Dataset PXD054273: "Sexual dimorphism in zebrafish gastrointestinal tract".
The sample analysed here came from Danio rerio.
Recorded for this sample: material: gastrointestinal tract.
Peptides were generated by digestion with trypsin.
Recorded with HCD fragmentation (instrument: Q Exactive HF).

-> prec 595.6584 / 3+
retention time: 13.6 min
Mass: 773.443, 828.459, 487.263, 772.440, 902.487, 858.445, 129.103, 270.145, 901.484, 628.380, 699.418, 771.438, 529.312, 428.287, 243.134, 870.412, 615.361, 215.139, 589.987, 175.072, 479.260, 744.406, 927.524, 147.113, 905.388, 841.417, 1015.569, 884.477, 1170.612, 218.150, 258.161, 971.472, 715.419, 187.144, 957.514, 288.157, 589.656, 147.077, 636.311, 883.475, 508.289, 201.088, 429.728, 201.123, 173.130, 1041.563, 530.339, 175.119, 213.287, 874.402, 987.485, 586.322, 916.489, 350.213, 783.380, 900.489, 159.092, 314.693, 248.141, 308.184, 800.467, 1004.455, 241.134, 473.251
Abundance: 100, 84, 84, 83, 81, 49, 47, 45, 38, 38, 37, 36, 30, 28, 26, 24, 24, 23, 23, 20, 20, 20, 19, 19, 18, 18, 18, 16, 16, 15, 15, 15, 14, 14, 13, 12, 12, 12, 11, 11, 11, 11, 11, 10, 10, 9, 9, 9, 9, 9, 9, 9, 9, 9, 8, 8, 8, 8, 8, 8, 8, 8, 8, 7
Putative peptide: RSITAVAEVNEKPNTR (0.99)
Modified residues: none; Elemental formula: C74H129N25O26; Theoretical neutral mass: 1783.9541 Da; Share of listed intensity explained: 38%; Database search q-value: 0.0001; Protein: Regucalcin (rgn, Q6TLF6); Residues: 85-100; Residues the ladder does not order: R1-A5, P13-T15
Assigned peaks:
* 175.119 = y(1)
* 308.184 = y(5)^2
* 314.693 = b(6)^2
* 350.213 = b(7)^2
* 429.728 = y(7)^2
* 479.260 = y(8)^2
* 487.263 = y(4)
* 529.312 = b(5)
* 589.656 = parent-18^3
* 589.987 = parent-17^3
* 615.361 = y(5)
* 628.380 = b(6)
* 699.418 = b(7)
* 744.406 = y(6)
* 800.467 = a(8)
* 828.459 = b(8)
* 841.417 = y(7)-17
* 858.445 = y(7)
* 927.524 = b(9)
* 957.514 = y(8)
* 1041.563 = b(10)
* 1170.612 = b(11)